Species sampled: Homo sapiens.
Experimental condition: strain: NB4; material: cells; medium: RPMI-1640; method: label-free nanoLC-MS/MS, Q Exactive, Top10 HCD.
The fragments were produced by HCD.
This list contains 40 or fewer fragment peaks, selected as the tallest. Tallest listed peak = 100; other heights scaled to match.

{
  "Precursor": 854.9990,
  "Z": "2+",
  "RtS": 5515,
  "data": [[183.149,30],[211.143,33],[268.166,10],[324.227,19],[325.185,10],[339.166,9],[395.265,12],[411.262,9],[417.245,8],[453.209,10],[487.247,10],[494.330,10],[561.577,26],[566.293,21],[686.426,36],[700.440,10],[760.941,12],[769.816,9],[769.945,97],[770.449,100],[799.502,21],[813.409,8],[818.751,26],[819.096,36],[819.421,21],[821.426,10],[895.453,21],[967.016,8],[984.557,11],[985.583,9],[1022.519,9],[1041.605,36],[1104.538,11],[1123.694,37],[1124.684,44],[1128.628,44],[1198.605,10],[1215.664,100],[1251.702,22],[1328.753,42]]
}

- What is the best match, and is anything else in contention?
  AVPLLSSGGQVAVLELR
P(correct): 99%

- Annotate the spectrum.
  - b(3), 268.17
- internal-PLL, 324.23
- internal-PLLS, 411.26
- y(3), 417.25
- b(5), 494.33
- y(6), 700.44
- y(15)-H2O++, 760.94
- y(15)++, 769.95
- y(15)++ M+1, 770.45
- y(7), 799.50
- y(10), 1041.61
- y(11), 1128.63
- y(12), 1215.66
- y(13), 1328.75